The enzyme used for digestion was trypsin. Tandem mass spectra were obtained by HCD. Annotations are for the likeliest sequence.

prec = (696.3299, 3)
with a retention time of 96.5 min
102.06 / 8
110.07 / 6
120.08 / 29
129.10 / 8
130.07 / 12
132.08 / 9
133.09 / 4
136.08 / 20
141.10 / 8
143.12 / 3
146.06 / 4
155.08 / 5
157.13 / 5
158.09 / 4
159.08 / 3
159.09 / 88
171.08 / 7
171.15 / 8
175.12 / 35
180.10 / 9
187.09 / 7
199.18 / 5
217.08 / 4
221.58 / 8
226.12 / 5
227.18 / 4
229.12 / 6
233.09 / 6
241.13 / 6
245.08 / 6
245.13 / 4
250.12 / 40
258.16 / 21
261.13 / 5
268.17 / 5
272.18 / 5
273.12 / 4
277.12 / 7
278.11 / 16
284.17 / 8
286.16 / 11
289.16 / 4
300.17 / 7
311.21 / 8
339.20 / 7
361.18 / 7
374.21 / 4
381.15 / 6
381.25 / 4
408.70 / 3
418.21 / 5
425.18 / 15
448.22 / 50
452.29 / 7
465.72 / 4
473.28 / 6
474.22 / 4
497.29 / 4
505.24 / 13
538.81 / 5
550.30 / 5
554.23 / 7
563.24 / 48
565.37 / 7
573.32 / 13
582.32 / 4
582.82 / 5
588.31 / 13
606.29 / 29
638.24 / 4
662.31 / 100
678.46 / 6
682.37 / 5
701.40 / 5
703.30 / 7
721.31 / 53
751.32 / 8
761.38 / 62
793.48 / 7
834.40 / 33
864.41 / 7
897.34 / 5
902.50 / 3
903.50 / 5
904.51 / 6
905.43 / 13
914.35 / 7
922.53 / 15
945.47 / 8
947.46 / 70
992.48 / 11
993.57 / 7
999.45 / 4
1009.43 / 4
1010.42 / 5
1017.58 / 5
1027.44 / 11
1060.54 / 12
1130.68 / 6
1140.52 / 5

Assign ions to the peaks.
175.12	y1
361.18	y3
448.22	y4
563.24	y5
662.31	y6
761.38	y7
947.46	y8
1060.54	y9
905.43	y16(2+)
278.11	b2
425.18	b3
554.23	b4
914.35	b8
1027.44	b9
1140.52	b10
158.09	y1-17
273.12	y2-17
465.72	y8-17(2+)
897.34	b8-17
1009.43	b9-18
1010.42	b9-17
250.12	a2
999.45	a9
159.08	internal-SA
199.18	internal-LI-28
217.08	internal-ES
227.18	internal-LI
258.16	internal-WV-28
272.18	internal-IW-28
277.12	internal-FE
286.16	internal-WV
300.17	internal-IW
102.06	E immonium
120.08	F immonium
136.08	Y immonium
159.09	W immonium

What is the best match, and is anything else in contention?
NYFESTDGLIWVVDSADR
Probability correct: 99%

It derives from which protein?
ADP-ribosylation factor-like protein 2 (ARL2, P36404), residues 79 to 96.